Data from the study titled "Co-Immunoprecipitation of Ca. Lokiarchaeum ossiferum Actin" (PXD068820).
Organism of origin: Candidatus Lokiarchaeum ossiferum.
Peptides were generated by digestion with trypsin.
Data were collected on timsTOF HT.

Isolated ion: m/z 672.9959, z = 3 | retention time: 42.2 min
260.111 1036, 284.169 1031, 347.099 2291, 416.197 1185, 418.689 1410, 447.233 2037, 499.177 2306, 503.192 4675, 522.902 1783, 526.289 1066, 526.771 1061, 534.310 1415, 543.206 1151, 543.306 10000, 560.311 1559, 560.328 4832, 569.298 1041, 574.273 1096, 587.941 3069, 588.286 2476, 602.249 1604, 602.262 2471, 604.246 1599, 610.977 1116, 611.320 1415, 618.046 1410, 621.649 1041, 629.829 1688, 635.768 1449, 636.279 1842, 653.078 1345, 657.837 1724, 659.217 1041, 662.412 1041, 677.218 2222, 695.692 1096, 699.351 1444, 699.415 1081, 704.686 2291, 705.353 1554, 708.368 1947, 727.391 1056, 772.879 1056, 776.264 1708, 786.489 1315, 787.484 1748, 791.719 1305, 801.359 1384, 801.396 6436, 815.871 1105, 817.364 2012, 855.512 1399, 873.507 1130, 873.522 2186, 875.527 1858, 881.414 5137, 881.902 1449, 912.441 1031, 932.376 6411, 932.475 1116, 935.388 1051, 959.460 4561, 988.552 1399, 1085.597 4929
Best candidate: VGVC[+57.0215]GETGGDPDSILLYHK
Posterior probability: 99%
Alternative assignments: -
Elemental formula: C87H137N23O30S
Calculated mass: 2015.9622 Da
Backbone bonds with an ion: 14 of 18
Organism: Candidatus Lokiarchaeum
Peak labels:
y(2)+ 284.169
b(4)+ 416.197
y(3)+ 447.233
int PDSIL 526.289
y(9)++ 543.306
y(4)+ 560.311
y(16)+++ 587.941
b(6)+ 602.262
y(12)++ 657.837
y(13)-H2O++ 699.351
y(13)++ 708.368
y(14)++ 772.879
y(6)+ 786.489
y(15)++ 801.396
b(9)+ 817.364
y(7)-H2O+ 855.512
y(7)+ 873.522
y(16)++ 881.414
b(10)+ 932.376
y(18)++ 959.460
y(8)+ 988.552
y(9)+ 1085.597